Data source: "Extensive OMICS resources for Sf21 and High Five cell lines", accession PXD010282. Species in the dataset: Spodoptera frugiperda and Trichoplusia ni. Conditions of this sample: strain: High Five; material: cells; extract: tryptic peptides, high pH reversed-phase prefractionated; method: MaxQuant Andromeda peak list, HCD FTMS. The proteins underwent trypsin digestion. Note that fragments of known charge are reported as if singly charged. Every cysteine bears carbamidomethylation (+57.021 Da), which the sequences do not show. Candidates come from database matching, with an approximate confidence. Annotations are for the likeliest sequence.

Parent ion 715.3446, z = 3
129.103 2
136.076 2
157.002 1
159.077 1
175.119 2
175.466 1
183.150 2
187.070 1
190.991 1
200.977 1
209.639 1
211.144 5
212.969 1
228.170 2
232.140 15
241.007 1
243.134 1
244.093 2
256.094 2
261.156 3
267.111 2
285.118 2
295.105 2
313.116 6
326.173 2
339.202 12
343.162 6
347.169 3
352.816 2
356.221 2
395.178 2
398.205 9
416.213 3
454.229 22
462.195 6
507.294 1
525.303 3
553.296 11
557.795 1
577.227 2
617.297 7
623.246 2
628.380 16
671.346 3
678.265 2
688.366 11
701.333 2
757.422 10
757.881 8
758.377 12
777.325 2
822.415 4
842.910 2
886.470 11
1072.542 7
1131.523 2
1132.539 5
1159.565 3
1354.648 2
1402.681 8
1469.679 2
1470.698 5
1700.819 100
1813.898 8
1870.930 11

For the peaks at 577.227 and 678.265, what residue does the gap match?
Spacing 101.038 -> threonine (T), residue mass 101.048.

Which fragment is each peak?
175.119: y1 +R; 232.140: y2 +G; 347.169: y3 +D; 462.195: y4 +D; 577.227: y5 +D; 678.265: y6 +T; 777.325: y7 +V; 1131.523: y11; 701.333: y13++ +NR; 757.881: y14++ +L; 822.415: y15++ +E; 1700.819: y16 +G; 1813.898: y17 +I; 1870.930: y18 +G; 187.070: b2 +EG; 256.094: b3-H2O; 313.116: b4-H2O; 159.077: a2; 243.134: int. EL; 758.377: y14++ M+1

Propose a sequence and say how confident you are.
  EGSGIGELNRPSGIVTDDDGR, confident, 99%

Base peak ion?
m/z 1700.819 is assigned as y16, that is, the last 16 residues (GELNRPSGIVTDDDGR), charge 1+.

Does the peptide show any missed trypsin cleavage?
No.